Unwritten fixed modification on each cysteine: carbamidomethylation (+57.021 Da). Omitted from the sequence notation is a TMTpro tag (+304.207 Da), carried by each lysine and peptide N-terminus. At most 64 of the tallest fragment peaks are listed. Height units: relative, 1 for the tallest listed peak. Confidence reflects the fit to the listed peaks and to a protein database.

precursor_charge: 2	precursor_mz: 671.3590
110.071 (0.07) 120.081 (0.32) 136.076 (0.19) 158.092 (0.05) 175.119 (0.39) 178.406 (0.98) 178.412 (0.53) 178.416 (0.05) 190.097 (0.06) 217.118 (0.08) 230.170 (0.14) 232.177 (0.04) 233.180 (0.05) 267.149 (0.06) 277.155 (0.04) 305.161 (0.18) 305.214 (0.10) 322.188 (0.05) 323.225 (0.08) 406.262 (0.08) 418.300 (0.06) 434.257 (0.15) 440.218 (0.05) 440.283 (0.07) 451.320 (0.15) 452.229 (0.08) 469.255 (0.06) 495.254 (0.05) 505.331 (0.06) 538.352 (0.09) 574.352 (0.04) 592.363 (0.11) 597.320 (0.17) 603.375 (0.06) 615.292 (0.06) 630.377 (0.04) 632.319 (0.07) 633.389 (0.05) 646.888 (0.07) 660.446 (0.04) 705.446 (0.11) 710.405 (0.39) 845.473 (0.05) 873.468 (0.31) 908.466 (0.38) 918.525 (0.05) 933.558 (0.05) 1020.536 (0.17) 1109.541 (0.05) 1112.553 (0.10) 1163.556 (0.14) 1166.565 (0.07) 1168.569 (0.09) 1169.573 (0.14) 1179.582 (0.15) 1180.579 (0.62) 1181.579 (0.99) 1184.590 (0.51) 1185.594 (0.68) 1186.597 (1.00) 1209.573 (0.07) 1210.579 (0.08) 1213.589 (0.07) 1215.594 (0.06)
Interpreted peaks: 175.12 y1 +R, 322.19 y2 +F, 469.26 y3 +F, 632.32 y4 +Y, 908.47 y6 +YL, 434.26 b1 +E, 597.32 b2 +Y, 710.41 b3 +L, 873.47 b4 +Y, 1020.54 b5 +F, 158.09 y1-NH3, 305.16 y2-NH3, 452.23 y3-NH3, 615.29 y4-NH3, 406.26 a1, 845.47 a4, 440.22 internal-YLY, 120.08 immonium F, 136.08 immonium Y, 305.21 cleaved tag
Ranked matches:
1) EYLYFFR (prob. 99%)
Modifications: only the fixed ones; Molecular formula: C61[13C]7H93N11[15N]2O15; Calculated monoisotopic mass: 1340.7090 Da; Bond coverage: 6 of 6; Protein match: Eukaryotic translation initiation factor 3 subunit E (EIF3E, P60228); Residues: 149-155; Taxon: Homo sapiens; Neutral mass: 1340.703 Da; Specificity: one end was not made by the enzyme; Order not fixed by the main ion series: none

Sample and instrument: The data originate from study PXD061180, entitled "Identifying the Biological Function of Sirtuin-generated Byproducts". Organism of origin: Homo sapiens. Sample details: strain: HCT116; material: cell lysate; extract: soluble fraction after 48-58 °C heat gradient; multiplexed treatments: water control, O-acetyl-ADP-ribose, ADP-ribose, nicotinamide, NAD, AMP (1 mM each). Proteolysis: trypsin. The spectra come from Orbitrap Fusion Lumos, and fragmentation was by HCD.